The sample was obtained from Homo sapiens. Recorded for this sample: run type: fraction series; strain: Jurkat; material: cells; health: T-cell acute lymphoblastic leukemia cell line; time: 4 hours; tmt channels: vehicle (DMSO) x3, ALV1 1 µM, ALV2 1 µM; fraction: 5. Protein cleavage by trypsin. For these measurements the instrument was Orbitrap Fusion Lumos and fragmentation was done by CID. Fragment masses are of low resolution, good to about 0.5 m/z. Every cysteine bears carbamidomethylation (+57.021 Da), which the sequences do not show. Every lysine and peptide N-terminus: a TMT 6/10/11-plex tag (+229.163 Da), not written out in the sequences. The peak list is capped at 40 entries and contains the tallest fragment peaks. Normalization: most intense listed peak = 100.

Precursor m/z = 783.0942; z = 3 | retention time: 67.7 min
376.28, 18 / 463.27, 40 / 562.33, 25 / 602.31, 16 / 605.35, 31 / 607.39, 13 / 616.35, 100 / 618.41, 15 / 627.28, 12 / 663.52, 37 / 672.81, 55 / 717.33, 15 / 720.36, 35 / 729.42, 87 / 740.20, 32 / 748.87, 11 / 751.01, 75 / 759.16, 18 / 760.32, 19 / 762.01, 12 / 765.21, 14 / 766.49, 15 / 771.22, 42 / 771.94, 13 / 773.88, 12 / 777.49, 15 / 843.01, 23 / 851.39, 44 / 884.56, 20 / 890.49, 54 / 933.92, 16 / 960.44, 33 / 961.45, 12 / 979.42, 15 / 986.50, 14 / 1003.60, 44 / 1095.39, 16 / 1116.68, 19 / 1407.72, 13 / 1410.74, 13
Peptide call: GGTQYDQN[+0.9840]HIILNTVSK
Estimated probability: 0.90
Alternative assignments: GGTQYDQ[+0.9840]NHIILNTVSK 0.05
Same sequence; the site is what is uncertain.
Chemical formula: C97[13C]8H169N25[15N]2O33; Precursor error: +1.0 ppm; Matched intensity: 64%; Backbone bonds with an ion: 10 of 16; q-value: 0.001; Protein: Beta/gamma crystallin domain-containing protein 1 (CRYBG1, Q9Y4K1); Residues: 2101-2117; Taxon: Homo sapiens
Peaks accounted for for the first candidate: y1 376.28; y2 463.27; y3 562.33; b9-H2O²⁺ 607.39; b9²⁺ 616.35; y9-H2O²⁺ 618.41; y9²⁺ 627.28; y4 663.52; b10²⁺ 672.81; b11-H2O²⁺ 720.36; b11²⁺ 729.42; y11²⁺ 748.87; y5-NH3 760.32; b13²⁺ 843.01; b6 851.39; b14-H2O²⁺ 884.56; y6 890.49; b15-H2O²⁺ 933.92; b7 979.42; b16²⁺ 986.50; y7 1003.60; y8 1116.68